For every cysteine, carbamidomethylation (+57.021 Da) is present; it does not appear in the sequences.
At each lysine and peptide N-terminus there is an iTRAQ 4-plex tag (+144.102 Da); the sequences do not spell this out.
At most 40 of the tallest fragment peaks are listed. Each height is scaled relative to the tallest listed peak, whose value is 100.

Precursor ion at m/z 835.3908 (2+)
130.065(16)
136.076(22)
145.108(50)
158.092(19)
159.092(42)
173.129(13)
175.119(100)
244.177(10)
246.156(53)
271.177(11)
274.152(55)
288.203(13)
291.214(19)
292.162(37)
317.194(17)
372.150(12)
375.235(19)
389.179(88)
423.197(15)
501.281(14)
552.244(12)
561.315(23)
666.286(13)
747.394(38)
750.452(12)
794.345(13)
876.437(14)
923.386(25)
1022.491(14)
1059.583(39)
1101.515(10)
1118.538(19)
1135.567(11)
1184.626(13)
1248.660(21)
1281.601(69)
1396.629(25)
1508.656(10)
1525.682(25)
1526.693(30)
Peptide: EN[Deamidated]YNQEWWSLR
Match confidence: confident
Close rivals: none
Formula: C73[13C]3H104N19[15N]O23; Theoretical neutral mass: 1668.7654 Da; Precursor mass error: +1.0 ppm; Intensity explained: 70%; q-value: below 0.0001; Protein: Angiotensin-converting enzyme (Ace, P09470); Residues: 1089-1099; Species: Mus musculus; Residues the ladder does not order: none
Labelled peaks: 175.119 y1, 288.203 y2, 375.235 y3, 561.315 y4, 747.394 y5, 876.437 y6, 1118.538 y8, 1281.601 y9, 1396.629 y10, 274.152 b1, 389.179 b2, 552.244 b3, 666.286 b4, 794.345 b5, 923.386 b6, 158.092 y1-17, 271.177 y2-17, 1101.515 y8-17, 372.150 b2-17, 246.156 a1, 136.076 imm. Y, 159.092 imm. W, 145.108 intact tag

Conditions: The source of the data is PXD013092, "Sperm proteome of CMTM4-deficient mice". Material from Mus musculus was analysed. Recorded for this sample: material: sperm; itraq mix: Cmtm4 knockout and wild type. The digesting enzyme was trypsin. Acquired on Q Exactive.